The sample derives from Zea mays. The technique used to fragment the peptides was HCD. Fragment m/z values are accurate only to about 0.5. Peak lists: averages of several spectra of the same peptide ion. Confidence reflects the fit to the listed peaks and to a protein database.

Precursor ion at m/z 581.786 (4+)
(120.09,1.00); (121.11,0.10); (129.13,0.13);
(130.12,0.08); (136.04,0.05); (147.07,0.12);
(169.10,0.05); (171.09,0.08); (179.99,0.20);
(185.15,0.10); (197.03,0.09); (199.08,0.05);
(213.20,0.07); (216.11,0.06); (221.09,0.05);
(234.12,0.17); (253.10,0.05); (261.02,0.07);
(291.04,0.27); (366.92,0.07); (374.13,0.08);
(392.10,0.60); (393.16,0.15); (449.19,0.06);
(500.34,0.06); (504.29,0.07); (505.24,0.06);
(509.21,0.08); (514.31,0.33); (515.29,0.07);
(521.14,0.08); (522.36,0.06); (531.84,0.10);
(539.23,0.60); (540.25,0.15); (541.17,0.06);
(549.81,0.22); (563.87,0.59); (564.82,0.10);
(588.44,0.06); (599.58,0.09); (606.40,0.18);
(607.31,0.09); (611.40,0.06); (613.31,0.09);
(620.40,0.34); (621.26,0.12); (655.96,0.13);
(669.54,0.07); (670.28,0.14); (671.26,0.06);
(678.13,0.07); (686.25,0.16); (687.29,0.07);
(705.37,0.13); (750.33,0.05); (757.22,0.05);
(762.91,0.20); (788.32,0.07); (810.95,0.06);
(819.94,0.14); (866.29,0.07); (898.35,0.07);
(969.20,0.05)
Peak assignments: 147.07 y1; 234.12 y2; 291.04 y3; 392.10 y4; 539.23 y5; 686.25 y6; 599.58 y11(2+); 261.02 b2; 504.29 b4; 514.31 b8(2+); 563.87 b9(2+); 620.40 b10(2+); 670.28 b11(2+); 762.91 b13(2+); 509.21 b13(3+); 819.94 b14(2+); 129.13 y1-H2O; 216.11 y2-H2O; 374.13 y4-H2O; 120.09 Imm-F; 393.16 y4 13C; 540.25 y5 13C; 687.29 y6 13C
Ranking:
1. LM(+15.99)ENEKHEVIVADNFFTGSK	0.99
Modifications: oxidation on M2
Chemical formula: C102H158N26O34S
Calculated mass: 2323.1154 Da
Intensity explained: 62%
Order not shown by the fragments: L1-M2, E3-N4, E5-E8, A12-D13